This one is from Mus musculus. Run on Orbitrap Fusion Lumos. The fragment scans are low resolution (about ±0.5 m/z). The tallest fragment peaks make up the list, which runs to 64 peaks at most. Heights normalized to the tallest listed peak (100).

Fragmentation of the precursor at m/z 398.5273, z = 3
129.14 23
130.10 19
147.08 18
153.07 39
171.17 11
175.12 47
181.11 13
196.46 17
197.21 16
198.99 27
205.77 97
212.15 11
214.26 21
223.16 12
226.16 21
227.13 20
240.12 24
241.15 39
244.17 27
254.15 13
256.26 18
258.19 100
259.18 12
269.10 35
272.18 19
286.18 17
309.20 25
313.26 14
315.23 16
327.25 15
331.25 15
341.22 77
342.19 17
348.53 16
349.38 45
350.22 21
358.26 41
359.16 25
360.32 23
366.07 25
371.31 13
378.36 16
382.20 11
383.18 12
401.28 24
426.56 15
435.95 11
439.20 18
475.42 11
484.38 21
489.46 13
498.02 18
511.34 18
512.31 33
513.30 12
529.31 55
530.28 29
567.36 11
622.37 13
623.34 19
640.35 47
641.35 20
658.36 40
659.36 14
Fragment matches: y1 = 147.08, y2 = 244.17, y4 = 529.31, y5 = 658.36, y6++ = 378.36, b2 = 258.19, b3 = 439.20, b4++ = 269.10, b2-H2O = 240.12, b3-H3PO4 = 341.22, p-H3PO4+++ = 366.07, y5 M+1 = 659.36
Peptide: TRT(+79.97)PEERPK [95%]
Modifications: phosphorylation on T3
Molecular formula: C46H81N16O19P
Calculated monoisotopic mass: 1192.5602 Da
Error: -0.1 ppm
Share of listed intensity explained: 28%
From protein: Amyloid-beta A4 precursor protein-binding family A member 2 (Apba2, P98084)
Position in protein: 305-313
Organism: Mus musculus